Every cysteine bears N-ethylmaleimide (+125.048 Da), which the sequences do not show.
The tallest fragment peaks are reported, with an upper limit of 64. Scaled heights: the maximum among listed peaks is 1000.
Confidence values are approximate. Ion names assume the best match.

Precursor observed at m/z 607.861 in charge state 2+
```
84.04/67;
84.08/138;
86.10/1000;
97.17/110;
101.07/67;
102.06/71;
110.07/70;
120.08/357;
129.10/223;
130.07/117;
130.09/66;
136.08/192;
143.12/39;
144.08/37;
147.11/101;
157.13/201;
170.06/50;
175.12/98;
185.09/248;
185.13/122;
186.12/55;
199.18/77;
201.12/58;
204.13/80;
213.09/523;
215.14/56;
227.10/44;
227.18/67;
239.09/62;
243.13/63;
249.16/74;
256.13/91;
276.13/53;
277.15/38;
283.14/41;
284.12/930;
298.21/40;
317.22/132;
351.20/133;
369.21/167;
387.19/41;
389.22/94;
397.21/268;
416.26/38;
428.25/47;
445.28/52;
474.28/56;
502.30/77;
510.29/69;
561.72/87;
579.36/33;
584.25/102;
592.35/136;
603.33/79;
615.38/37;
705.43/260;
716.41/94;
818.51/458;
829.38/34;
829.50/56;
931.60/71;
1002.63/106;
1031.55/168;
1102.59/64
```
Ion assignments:
| m/z | ion |
|---|---|
| 86.10 | immonium L/I |
| 284.12 | b3 |
| 213.09 | b2 |
| 818.51 | y7 |
| 120.08 | immonium F |
| 397.21 | b4 |
| 705.43 | y6 |
| 185.09 | a2 |
| 129.10 | y1-H2O |
| 157.13 | int. AI-CO |
| 369.21 | a4 |
| 84.08 | immonium K-NH3 |
| 592.35 | y5 |
| 317.22 | y3 |
| 185.13 | int. AI |
| 1002.63 | y9 |
| 147.11 | y1 |
| 389.22 | int. IFQ |
| 256.13 | a3 |
| 204.13 | y2 |
| 199.18 | int. II-CO |
| 502.30 | int. IIFQ |
| 931.60 | y8 |
| 510.29 | b5 |
| 101.07 | immonium Q |
| 84.04 | immonium Q-NH3 |
| 227.18 | int. II |
| 130.09 | y1-NH3 |
| 186.12 | y2-H2O |
| 276.13 | int. FQ |
| 445.28 | y4 |
| 428.25 | y4-NH3 |
| 298.21 | int. AII |
Best candidate: [Delta:H(2)C(2)]-ADAIIIFQLGK [probable]
Mods: an acetaldehyde adduct on the N-terminus
Theoretical neutral mass: 1213.7071 Da
Bond coverage: 9 of 10
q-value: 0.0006
Protein match: E3 SUMO-protein ligase RanBP2 (Nup358, A0A0B4K7J2)
Species: Drosophila melanogaster
Observed mass: 1213.707 Da
Order taken from the database: A1-D2

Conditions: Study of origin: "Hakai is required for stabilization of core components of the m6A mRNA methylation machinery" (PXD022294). Sample from Drosophila melanogaster. The proteins were cleaved with trypsin. Fragmentation: HCD; instrument: Q Exactive Plus.